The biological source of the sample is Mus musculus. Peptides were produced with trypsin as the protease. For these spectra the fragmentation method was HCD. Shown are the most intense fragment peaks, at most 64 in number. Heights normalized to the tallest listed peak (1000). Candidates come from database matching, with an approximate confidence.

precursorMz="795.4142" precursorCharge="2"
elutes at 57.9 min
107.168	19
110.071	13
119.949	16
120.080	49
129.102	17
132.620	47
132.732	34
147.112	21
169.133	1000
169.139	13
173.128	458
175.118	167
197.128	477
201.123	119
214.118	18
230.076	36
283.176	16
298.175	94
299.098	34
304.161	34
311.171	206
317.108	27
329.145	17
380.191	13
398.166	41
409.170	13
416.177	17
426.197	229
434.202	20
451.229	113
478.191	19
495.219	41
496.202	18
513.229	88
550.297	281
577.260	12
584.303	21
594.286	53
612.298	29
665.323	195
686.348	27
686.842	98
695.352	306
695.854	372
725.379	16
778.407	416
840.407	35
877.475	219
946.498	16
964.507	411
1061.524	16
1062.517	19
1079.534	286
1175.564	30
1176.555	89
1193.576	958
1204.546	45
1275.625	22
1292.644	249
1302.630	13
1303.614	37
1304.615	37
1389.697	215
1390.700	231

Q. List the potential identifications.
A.
  SLPVNDSVLDVFER, probability 0.99

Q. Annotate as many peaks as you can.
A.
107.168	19 n/a
110.071	13 n/a
119.949	16 n/a
120.080	49 imm(F)
129.102	17 n/a
132.620	47 n/a
132.732	34 n/a
147.112	21 n/a
169.133	1000 PV-CO internal
169.139	13 n/a
173.128	458 a(2)
175.118	167 y(1)
197.128	477 PV internal
201.123	119 b(2)
214.118	18 VN internal
230.076	36 ND internal
283.176	16 n/a
298.175	94 b(3)
299.098	34 NDS-H2O internal
304.161	34 y(2)
311.171	206 PVN internal
317.108	27 NDS internal
329.145	17 VND internal
380.191	13 n/a
398.166	41 n/a
409.170	13 n/a
416.177	17 VNDS internal
426.197	229 PVND internal
434.202	20 y(3)-NH3
451.229	113 y(3)
478.191	19 n/a
495.219	41 n/a
496.202	18 n/a
513.229	88 PVNDS internal
550.297	281 y(4)
577.260	12 n/a
584.303	21 n/a
594.286	53 n/a
612.298	29 PVNDSV internal
665.323	195 y(5)
686.348	27 y(12)-H2O++
686.842	98 y(12)-NH3++
695.352	306 y(12)++
695.854	372 y(12)++ isotope
725.379	16 n/a
778.407	416 y(6)
840.407	35 n/a
877.475	219 y(7)
946.498	16 y(8)-H2O
964.507	411 y(8)
1061.524	16 y(9)-H2O
1062.517	19 y(9)-NH3
1079.534	286 y(9)
1175.564	30 y(10)-H2O
1176.555	89 y(10)-NH3
1193.576	958 y(10)
1204.546	45 n/a
1275.625	22 y(11)-NH3
1292.644	249 y(11)
1302.630	13 n/a
1303.614	37 n/a
1304.615	37 n/a
1389.697	215 y(12)
1390.700	231 y(12) isotope

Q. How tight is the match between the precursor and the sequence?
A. Error in ppm: +2.6 (calculated m/z 795.4121).

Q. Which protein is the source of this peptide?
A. Complement component C8 gamma chain (C8g, Q8VCG4), residues 154 to 167.

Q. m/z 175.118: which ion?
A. The annotation at m/z 175.118 is y(1), which stands for the last residue (R), charge 1+.